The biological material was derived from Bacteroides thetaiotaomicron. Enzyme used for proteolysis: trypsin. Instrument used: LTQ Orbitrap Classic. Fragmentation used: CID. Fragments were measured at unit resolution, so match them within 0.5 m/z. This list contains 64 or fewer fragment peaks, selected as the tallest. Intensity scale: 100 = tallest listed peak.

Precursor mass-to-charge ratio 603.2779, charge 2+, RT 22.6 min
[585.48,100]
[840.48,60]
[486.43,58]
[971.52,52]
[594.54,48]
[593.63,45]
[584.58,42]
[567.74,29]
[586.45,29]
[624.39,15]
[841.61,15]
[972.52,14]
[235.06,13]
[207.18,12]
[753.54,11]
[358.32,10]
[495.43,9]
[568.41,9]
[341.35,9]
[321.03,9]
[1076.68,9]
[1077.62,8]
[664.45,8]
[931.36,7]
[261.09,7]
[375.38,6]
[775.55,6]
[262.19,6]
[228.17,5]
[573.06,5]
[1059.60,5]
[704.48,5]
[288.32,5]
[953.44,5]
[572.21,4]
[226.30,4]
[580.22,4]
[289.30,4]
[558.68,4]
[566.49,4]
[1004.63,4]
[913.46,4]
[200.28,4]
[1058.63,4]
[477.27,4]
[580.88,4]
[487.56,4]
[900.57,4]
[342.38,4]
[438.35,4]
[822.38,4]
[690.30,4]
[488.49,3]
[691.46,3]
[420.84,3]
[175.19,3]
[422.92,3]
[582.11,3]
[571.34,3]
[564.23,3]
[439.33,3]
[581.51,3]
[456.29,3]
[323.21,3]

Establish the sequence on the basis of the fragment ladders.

The neutral mass of the precursor (m/z 603.2779, 2+) is 1204.541 Da.

We read the y series from the C-terminus, starting from water plus a proton (19.018):
y 438.35: +419.33 = residues not identified by this step
y 495.43: +57.08 = G
y 624.39: +128.96 = E
y 753.54: +129.15 = E
y 840.48: +86.94 = S
y 971.52: +131.04 = M
MH+ exceeds the last y ion by 234.03, corresponding to residues not identified by this step

The b series goes from the N-terminus, and its starting value is a proton (1.007):
b 235.06: +234.05 = residues not identified by this step
b 931.36: +696.30 = residues not identified by this step
b 1059.60: +128.24 = K/Q
Delta mass, final b ion to full peptide (MH+ minus water): 127.94 = K/Q

Joining the ladders at b 931.36 and y 438.35: 163.15 = Y

So far the sequence reads [gap 234.05]MSEEGY(K/Q)(K/Q), with masses in place of the unread parts.

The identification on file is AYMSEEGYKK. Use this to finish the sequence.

Gap 234.05 -> AY (234.100)
The whole peptide comes to 1204.543 Da, against 1204.541 measured.

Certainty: 99%
Ion assignments: 207.18 -> a(2), 235.06 -> b(2), 420.84 -> y(7)²⁺, 438.35 -> y(3), 486.43 -> y(8)²⁺, 495.43 -> y(4), 564.23 -> b(5)-H2O, 567.74 -> y(9)²⁺, 594.54 -> p-H2O²⁺, 624.39 -> y(5), 753.54 -> y(6), 822.38 -> y(7)-H2O, 840.48 -> y(7), 841.61 -> y(7) isotope, 913.46 -> b(8)-H2O, 931.36 -> b(8), 953.44 -> y(8)-H2O, 971.52 -> y(8), 972.52 -> y(8) isotope, 1059.60 -> b(9)